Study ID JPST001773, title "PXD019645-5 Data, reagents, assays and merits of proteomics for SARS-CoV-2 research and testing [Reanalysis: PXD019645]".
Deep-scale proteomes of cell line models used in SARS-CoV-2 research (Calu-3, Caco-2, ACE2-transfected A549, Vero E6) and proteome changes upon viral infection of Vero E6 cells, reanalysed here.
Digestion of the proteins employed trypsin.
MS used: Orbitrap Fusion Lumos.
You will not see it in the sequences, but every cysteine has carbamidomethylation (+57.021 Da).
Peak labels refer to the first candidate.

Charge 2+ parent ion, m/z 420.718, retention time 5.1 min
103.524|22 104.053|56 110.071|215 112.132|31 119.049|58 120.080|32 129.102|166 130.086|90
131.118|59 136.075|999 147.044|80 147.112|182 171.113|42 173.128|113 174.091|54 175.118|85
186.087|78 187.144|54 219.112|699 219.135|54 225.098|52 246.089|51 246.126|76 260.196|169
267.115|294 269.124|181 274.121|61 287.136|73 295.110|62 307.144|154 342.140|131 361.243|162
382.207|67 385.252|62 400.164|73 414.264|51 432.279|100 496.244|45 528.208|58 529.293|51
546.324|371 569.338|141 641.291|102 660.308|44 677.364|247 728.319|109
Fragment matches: y1 at 147.112 | y2 at 260.196 | y3 at 361.243 | y4 at 432.279 | y5 at 546.324 | y6 at 677.364 | b2 at 295.110 | y1-H2O at 129.102 | y1-NH3 at 130.086 | y5-NH3 at 529.293 | a2 at 267.115 | internal NA at 186.087 | internal MN at 246.089 | internal NAT-H2O at 269.124 | internal NAT at 287.136 | imm(M) at 104.053 | imm(Y) at 136.075
Best hit: YMNATLK, probability 0.99
PTMs: none
Elemental formula: C37H61N9O11S
Calculated mass: 839.4211 Da
Backbone bonds with an ion: 6 of 6
Order not fixed by the main ion series: none